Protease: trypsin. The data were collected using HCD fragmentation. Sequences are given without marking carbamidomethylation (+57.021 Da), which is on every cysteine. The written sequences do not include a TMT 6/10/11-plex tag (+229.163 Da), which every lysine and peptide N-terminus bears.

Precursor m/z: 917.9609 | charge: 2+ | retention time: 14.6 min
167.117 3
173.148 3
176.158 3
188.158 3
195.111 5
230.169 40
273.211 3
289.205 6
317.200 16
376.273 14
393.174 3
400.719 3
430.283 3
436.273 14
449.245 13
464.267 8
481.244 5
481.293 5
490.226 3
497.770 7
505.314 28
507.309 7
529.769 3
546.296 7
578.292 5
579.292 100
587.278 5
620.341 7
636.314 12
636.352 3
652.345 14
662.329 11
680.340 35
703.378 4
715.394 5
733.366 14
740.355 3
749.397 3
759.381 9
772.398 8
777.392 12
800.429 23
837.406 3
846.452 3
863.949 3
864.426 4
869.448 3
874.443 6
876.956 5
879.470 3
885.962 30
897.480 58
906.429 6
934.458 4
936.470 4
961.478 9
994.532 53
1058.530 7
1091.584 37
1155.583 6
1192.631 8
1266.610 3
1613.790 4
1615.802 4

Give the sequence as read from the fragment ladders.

The precursor at m/z 917.9609, charge 2+, has a neutral mass of 1833.907 Da.

y series, C-terminal end first, starting from the mass of water plus a proton (19.018):
y1 376.273: +357.255 = K(+229.16)
y2 505.314: +129.041 = E
y3 620.341: +115.027 = D
y5 864.426: +244.085 = a gap that fits D + E, or M(+15.99) + P (order open)
y6 961.478: +97.052 = P
y7 1058.530: +97.052 = P
y8 1155.583: +97.053 = P
MH+ - last y ion: 679.33 = a stretch of undetermined residues

b ions: N-terminus first, starting mass one proton (1.007):
b1 317.200: +316.193 = S with the terminal +229.16
b2 464.267: +147.067 = F
b3 579.292: +115.025 = D
b4 680.340: +101.048 = T
b5 777.392: +97.052 = P
b6 874.443: +97.051 = P

These singly charged ions give only part of the sequence: SFDTPPP[gap 244.085]DEK.

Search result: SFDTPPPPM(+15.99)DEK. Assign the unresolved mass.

PM(+15.99) accounts for the 244.085 gap (calc. 244.088).
Calculated mass 1833.922 Da; observed 1833.907 Da.

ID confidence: secure, 99%
Assignments:
y1+: 376.273
y2+: 505.314
y3+: 620.341
y5+: 864.426
y6+: 961.478
y6++: 481.244
y7+: 1058.530
y7++: 529.769
y8+: 1155.583
y8++: 578.292
b1+: 317.200
b2+: 464.267
b3+: 579.292
b4+: 680.340
b5+: 777.392
b6+: 874.443
y4-CH4SO+: 703.378
y5-CH4SO+: 800.429
y6-CH4SO+: 897.480
y6-CH4SO++: 449.245
y7-CH4SO+: 994.532
y7-CH4SO++: 497.770
y8-CH4SO+: 1091.584
y8-CH4SO++: 546.296
y9-CH4SO+: 1192.631
b4-H2O+: 662.329
b5-H2O+: 759.381
b10-CH4SO+: 1266.610
a1+: 289.205
a2+: 436.273
a4+: 652.345
a5+: 749.397
a6+: 846.452
parent-CH4SO++: 885.962
int PP-CO: 167.117
int PP: 195.111
tag ion: 230.169